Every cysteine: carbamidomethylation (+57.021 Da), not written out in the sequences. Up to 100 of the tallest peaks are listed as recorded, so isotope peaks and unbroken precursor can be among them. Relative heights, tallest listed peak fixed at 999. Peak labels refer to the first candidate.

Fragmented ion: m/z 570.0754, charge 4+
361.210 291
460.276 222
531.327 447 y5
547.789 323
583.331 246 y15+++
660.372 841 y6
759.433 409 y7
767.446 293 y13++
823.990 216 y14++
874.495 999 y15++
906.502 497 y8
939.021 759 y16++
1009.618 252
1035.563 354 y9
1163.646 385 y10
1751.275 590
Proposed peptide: TSLVETLLEKKEFVEAVVSR
P(correct): 0.99
PTMs: none | Elemental formula: C102H173N25O33 | Monoisotopic mass: 2276.2628 Da | Error: +4.3 ppm | Source protein: Tropinone reductase homolog At5g06060 (At5g06060, Q9LHT0) | Position in protein: 196-215 | Species: Arabidopsis thaliana | Measured neutral mass: 2276.272 Da | Residues whose order the peaks leave open: T1-V4, L8-K10, A16-R20

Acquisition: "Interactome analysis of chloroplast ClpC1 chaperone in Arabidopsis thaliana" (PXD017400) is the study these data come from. Taxon: Arabidopsis thaliana. Sample details: material: rosette leaf, StrepTactin affinity eluate. Digestion: trypsin. Run on Q Exactive.